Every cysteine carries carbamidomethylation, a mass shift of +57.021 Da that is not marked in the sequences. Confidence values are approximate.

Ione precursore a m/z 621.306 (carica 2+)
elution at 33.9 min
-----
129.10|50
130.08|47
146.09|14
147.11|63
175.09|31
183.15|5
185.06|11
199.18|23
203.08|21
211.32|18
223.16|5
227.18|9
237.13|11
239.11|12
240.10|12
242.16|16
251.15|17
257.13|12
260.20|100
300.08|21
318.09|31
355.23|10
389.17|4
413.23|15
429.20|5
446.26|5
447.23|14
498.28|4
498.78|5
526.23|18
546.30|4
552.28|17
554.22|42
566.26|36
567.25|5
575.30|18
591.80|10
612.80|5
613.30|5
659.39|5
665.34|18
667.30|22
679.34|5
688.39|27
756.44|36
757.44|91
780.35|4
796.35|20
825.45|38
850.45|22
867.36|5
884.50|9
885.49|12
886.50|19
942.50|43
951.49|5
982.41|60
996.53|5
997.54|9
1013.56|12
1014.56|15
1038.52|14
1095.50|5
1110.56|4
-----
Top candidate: DSDVHLEADIK [0.99]
Modified residues: none | Formula: C52H84N14O21 | Monoisotopic mass: 1240.5935 Da | Intensity explained: 40% | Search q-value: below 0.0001 | Stretches of unproven order: D1-D3, A8-D9
What each peak is: {"147.11": "y1", "185.06": "b2-H2O", "260.20": "y2", "300.08": "b3-H2O", "318.09": "b3", "413.23": "y7^2", "429.20": "internal LEAD", "446.26": "y4", "526.23": "a5", "554.22": "b5", "575.30": "y5", "667.30": "b6", "688.39": "y6", "796.35": "b7", "825.45": "y7", "982.41": "b9", "1095.50": "b10"}

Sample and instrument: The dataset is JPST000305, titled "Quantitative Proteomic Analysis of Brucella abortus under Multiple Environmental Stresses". Biological source: Brucella abortus. Sample details: strain: 104-M; material: cells. The digestion used trypsin. These spectra were measured on Q Exactive.